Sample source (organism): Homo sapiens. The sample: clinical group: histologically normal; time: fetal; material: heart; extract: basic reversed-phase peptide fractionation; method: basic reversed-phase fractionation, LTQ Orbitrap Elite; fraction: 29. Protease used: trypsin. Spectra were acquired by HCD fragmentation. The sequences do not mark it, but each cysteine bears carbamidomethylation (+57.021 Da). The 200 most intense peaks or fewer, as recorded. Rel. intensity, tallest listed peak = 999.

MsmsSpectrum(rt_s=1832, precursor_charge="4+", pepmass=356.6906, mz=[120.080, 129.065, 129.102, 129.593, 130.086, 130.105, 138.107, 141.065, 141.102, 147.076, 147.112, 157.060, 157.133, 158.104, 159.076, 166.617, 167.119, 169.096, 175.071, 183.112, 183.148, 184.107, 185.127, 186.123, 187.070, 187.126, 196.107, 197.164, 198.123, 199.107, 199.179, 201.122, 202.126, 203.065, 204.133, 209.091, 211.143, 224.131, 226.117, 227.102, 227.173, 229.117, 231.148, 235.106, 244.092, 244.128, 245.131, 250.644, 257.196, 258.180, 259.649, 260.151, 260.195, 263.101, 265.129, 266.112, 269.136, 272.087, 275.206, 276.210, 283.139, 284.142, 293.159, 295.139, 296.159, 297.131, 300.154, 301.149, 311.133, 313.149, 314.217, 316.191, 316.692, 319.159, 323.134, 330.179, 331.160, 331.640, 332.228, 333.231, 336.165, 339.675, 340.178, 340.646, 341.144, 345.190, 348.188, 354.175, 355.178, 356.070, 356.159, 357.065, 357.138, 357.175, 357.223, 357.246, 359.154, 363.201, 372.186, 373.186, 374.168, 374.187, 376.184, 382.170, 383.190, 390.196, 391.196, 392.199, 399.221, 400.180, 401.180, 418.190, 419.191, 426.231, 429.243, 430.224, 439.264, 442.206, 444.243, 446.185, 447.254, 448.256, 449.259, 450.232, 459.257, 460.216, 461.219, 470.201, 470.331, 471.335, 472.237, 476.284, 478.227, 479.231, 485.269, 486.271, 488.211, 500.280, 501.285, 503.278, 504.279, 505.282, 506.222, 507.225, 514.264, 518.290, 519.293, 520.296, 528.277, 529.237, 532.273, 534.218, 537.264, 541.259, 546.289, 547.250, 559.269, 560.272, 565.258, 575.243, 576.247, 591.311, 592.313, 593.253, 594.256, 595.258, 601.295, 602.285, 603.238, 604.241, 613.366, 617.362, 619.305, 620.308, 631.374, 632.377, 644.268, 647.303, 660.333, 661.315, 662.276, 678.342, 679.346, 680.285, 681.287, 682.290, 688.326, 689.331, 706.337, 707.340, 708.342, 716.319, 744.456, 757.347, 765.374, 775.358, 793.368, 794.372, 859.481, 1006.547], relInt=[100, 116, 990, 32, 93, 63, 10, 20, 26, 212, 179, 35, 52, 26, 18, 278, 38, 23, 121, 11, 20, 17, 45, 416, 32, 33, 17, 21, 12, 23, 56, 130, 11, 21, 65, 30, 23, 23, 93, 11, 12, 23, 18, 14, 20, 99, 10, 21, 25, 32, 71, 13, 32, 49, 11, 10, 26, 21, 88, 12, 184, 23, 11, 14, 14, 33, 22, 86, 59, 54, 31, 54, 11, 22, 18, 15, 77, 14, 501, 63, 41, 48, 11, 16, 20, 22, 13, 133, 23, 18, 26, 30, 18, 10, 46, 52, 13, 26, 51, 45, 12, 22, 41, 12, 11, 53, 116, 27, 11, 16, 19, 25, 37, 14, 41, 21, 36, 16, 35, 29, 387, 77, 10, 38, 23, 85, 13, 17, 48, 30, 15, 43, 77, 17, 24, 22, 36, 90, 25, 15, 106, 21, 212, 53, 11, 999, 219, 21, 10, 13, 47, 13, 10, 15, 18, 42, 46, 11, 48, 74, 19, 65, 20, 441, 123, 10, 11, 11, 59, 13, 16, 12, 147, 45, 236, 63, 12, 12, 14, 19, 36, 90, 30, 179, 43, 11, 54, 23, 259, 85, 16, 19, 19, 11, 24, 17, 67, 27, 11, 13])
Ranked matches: {"SSDKFDIIADGKK": 0.99}
Cleavages seen: 10 of 12
Organism: Homo sapiens
Precursor neutral mass: 1422.733 Da
Order not fixed by the main ion series: D3-K4
Fragment matches: imm F (120.08), y(1)-H2O (129.10), y(2)-NH3++ (129.59), y(1)-NH3 (130.09), y(1)-H2O iso1 (130.11), y(2)++ (138.11), a(2) (147.08), y(1) (147.11), b(2)-H2O (157.06), IA-CO internal (157.13), y(3)-NH3++ (158.10), AD-CO internal (159.08), y(3)++ (166.62), y(3)++ iso1 (167.12), b(2) (175.07), IA internal (185.13), GK internal (186.12), AD internal (187.07), GK internal iso1 (187.13), II-CO internal (199.18), DI-CO internal (201.12), DI-CO internal iso1 (202.13), SD internal (203.07), y(4)++ (224.13), II internal (227.17), DI internal (229.12), FD-CO internal (235.11), ADG internal (244.09), DK internal (244.13), DK internal iso1 (245.13), y(5)-H2O++ (250.64), y(2)-H2O (257.20), y(2)-NH3 (258.18), y(5)++ (259.65), y(5)++ iso1 (260.15), FD internal (263.10), b(3)-H2O (272.09), y(2) (275.21), y(2) iso1 (276.21), IAD internal (300.15), DGK internal (301.15), SDK-H2O internal (313.15), y(3)-H2O (314.22), y(6)++ (316.19), y(6)++ iso1 (316.69), SDK internal (331.16), b(6)-H2O++ (331.64), y(3) (332.23), y(3) iso1 (333.23), b(6)++ (340.65), IADG internal (357.18), ADGK internal (372.19), FDI internal (376.18), a(4) (390.20), DKF internal (391.20), DKF internal iso1 (392.20), b(4)-H2O (400.18), b(4) (418.19), y(4)-H2O (429.24), y(4)-NH3 (430.22), y(4) (447.25), y(4) iso1 (448.26), y(4) iso2 (449.26), SDKF internal (478.23), SDKF internal iso1 (479.23), y(5)-H2O (500.28), y(5)-H2O iso1 (501.29), KFDI internal (504.28), KFDI internal iso1 (505.28), DKFD internal (506.22), DKFD internal iso1 (507.23), y(5) (518.29), y(5) iso1 (519.29), y(5) iso2 (520.30), a(5) (537.26), b(5)-H2O (547.25), b(5) (565.26), y(6)-H2O (613.37), y(6) (631.37), y(6) iso1 (632.38), b(6)-H2O (662.28), b(6) (680.29), b(6) iso1 (681.29), b(6) iso2 (682.29), y(7) (744.46), a(7) (765.37), b(7)-H2O (775.36), b(7) (793.37), b(7) iso1 (794.37), y(8) (859.48), y(9) (1006.55)